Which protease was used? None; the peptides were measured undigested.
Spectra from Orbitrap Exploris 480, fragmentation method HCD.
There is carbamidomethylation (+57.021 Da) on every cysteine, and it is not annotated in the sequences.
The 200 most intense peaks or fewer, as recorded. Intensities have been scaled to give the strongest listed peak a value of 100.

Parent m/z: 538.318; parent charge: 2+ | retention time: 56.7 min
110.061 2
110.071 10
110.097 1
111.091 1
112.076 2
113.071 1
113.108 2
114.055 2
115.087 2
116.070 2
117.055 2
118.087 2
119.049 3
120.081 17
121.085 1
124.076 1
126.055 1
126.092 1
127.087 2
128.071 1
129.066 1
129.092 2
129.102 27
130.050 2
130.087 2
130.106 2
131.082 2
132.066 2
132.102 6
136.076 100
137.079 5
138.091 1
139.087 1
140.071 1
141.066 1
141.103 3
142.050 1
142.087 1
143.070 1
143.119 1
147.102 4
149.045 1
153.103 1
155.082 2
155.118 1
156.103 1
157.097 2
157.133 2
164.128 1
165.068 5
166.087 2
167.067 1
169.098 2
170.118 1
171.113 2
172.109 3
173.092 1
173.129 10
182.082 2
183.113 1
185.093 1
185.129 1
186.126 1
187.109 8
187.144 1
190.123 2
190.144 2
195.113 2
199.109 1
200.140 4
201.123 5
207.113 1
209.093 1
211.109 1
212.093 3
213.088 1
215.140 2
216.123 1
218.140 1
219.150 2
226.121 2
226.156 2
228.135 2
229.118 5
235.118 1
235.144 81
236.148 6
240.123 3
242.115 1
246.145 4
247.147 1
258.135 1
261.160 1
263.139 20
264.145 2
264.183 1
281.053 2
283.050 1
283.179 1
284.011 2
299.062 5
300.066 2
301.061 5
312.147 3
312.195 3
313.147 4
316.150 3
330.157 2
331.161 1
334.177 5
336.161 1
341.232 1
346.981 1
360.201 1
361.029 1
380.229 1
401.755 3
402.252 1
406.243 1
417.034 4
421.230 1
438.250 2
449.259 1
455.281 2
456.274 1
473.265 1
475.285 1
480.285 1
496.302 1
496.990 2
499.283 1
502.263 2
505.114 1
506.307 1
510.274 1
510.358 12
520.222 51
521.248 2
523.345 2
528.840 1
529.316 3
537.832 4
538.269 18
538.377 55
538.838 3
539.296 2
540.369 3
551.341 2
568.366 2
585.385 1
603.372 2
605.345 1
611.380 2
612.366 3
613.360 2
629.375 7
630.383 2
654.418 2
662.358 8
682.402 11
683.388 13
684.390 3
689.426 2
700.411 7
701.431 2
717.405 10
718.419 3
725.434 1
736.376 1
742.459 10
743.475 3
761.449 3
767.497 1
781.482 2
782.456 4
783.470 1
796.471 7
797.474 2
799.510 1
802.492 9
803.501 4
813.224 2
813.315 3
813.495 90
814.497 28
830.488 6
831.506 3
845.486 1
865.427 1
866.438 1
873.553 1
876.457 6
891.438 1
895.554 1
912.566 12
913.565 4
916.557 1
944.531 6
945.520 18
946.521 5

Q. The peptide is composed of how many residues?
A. 9 residues long.

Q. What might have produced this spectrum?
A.
  YVALRNINL (almost certain, 99%)

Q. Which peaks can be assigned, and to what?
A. y1 132.102, imm. Y 136.076, imm. Y isotope 137.079, VA-28 internal 143.119, AL-28 internal 157.133, VA internal 171.113, AL internal 185.129, y2-18 228.135, y2-17 229.118, a2 235.144, a2 isotope 236.148, y2 246.145, y2 isotope 247.147, b2 263.139, b2 isotope 264.145, b3 334.177, ALR internal 341.232, p-18^2 529.316, y5 629.375, y5 isotope 630.383, b6 717.405, y6-17 725.434, y6 742.459, y7-17 796.471, y7-17 isotope 797.474, a7 802.492, a7 isotope 803.501, y7 813.495, y7 isotope 814.497, b7 830.488, y8 912.566, y8 isotope 913.565, b8 944.531

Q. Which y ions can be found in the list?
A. y1, y2, y5, y6, y7 and y8.

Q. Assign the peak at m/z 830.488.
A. m/z 830.488, ion b7, the first 7 residues (YVALRNI), charge 1+.

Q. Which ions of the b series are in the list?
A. b2, b3, b6, b7 and b8.

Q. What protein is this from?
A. AP-1 complex subunit beta-1 (AP1B1, Q10567), residues 300 to 308 (shared; other genes: 1).